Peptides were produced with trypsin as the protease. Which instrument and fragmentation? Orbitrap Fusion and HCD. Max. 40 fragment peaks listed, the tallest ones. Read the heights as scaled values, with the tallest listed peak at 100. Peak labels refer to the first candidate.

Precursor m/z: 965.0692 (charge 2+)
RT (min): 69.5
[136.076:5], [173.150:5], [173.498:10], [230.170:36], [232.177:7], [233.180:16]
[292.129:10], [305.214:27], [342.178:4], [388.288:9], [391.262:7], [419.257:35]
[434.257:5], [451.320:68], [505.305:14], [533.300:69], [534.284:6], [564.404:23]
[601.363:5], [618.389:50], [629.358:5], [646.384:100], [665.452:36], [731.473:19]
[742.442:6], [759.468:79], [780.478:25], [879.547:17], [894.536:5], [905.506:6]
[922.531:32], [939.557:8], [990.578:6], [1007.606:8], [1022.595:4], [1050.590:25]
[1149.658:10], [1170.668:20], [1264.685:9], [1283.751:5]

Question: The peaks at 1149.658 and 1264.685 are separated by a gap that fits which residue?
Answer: The interval measures 115.027 and matches aspartate (D), residue mass 115.027.

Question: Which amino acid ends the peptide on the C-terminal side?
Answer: The residue is lysine (K).

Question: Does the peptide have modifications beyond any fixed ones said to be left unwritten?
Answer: Yes. Modification(s): a TMTpro tag on the N-terminus and a TMTpro tag on K11.

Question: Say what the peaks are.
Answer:
* 451.320 = y1
* 564.404 = y2
* 665.452 = y3
* 780.478 = y4
* 879.547 = y5
* 1007.606 = y6
* 1170.668 = y7
* 1283.751 = y8
* 419.257 = b1
* 533.300 = b2
* 646.384 = b3
* 759.468 = b4
* 922.531 = b5
* 1050.590 = b6
* 1149.658 = b7
* 1264.685 = b8
* 990.578 = y6-NH3
* 629.358 = b3-NH3
* 742.442 = b4-NH3
* 905.506 = b5-NH3
* 391.262 = a1
* 505.305 = a2
* 618.389 = a3
* 731.473 = a4
* 894.536 = a5
* 1022.595 = a6
* 292.129 = YQ internal
* 136.076 = imm Y
* 305.214 = tag ion

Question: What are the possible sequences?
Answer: [+304.2071]-NNLIYQVDTLK[+304.2071], 99%

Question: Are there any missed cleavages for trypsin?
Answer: No, none.